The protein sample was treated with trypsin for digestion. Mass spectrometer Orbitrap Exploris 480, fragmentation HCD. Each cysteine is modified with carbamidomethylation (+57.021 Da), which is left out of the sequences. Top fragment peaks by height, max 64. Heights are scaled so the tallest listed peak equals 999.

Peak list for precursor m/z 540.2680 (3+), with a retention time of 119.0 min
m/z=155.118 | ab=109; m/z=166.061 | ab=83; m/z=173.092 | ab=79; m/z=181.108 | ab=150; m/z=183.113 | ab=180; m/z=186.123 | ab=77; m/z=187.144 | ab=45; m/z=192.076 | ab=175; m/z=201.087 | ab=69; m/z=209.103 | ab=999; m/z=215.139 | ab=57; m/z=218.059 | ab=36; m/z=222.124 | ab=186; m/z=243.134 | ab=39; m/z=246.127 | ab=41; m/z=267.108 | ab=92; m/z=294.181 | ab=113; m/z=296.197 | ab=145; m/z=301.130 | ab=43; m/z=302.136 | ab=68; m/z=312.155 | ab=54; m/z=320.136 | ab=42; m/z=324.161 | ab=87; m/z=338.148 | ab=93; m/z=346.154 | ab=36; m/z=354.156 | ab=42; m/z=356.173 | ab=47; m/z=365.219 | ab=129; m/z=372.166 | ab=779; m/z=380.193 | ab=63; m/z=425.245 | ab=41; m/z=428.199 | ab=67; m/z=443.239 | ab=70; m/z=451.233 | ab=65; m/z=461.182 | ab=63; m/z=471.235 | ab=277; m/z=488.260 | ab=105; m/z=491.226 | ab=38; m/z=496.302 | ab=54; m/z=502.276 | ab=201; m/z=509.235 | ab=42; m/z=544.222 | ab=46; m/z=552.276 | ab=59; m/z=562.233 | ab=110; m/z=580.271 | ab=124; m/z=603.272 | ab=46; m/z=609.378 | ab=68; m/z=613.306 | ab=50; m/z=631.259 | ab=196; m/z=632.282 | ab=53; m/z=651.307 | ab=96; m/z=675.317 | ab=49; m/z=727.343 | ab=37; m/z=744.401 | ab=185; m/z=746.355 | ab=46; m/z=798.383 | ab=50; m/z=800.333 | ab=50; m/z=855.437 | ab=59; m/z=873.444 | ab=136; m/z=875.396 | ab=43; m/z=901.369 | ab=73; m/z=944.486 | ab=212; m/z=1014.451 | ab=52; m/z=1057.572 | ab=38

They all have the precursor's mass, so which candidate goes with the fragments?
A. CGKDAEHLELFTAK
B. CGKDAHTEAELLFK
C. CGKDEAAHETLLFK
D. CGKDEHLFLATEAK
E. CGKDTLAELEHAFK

CGKDTLAELEHAFK, candidate E. In terms of matched b and y ions, the counts are 3 for A, 5 for B, 4 for C, 3 for D and 15 for E.

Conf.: 0.99
Identified fragments:
294.181: y_2
365.219: y_3
183.113: y_3^2+
502.276: y_4
744.401: y_6
873.444: y_7
944.486: y_8
1057.572: y_9
218.059: b_2
346.154: b_3
461.182: b_4
562.233: b_5
675.317: b_6
746.355: b_7
875.396: b_8
613.306: y_5-H2O
855.437: y_7-H2O
544.222: b_5-H2O
320.136: EHA-H2O internal
338.148: EHA internal
356.173: HAF internal
380.193: LEH internal
451.233: LEHA internal
509.235: ELEH internal